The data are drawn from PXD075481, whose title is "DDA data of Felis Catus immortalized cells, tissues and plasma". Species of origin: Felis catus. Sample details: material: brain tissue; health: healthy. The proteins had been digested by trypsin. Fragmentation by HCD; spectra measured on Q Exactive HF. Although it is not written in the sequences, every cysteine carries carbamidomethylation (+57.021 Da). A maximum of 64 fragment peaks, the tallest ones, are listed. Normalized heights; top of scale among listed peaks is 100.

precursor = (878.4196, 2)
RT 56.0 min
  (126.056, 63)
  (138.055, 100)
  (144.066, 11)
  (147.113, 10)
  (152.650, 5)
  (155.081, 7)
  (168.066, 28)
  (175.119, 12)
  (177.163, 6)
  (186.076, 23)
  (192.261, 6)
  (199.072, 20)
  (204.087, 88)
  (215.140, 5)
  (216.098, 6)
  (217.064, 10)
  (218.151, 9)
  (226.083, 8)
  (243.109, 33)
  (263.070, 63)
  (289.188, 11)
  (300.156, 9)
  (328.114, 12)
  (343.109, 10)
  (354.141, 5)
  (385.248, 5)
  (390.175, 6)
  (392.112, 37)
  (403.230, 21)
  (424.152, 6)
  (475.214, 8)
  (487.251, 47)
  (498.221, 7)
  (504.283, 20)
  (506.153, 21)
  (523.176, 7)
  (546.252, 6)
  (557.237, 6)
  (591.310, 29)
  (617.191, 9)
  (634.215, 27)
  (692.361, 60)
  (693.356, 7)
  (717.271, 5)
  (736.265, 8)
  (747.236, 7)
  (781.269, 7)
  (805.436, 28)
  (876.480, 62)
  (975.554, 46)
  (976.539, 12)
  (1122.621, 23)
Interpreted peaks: b2 at 263.070 | y9 at 876.480 | y7 at 692.361 | y5-NH3 at 487.251 | y10 at 975.554 | b3 at 392.112 | int. NQ at 243.109 | y6 at 591.310 | y8 at 805.436 | b5 at 634.215 | y11 at 1122.621 | b4 at 506.153 | y4 at 403.230 | y5 at 504.283 | b2-CH4SO at 199.072 | b3-CH4SO at 328.114 | y3 at 289.188 | y1 at 147.113 | b5-NH3 at 617.191 | y2 at 218.151 | b6 at 781.269 | int. TN at 216.098 | int. NQF at 390.175 | int. IT at 215.140 | int. VAIT at 385.248
Best hit: M[Oxidation]DENQFVAITSTNAAK
Assignment confidence: near certain
Precursor error: +5.8 ppm
Cleavages seen: 14 of 15
Protein match: Amidohydrolase-related domain-containing protein (CRMP1, A0ABI7Y6J8)
Organism: Felis catus
Measured neutral mass: 1754.825 Da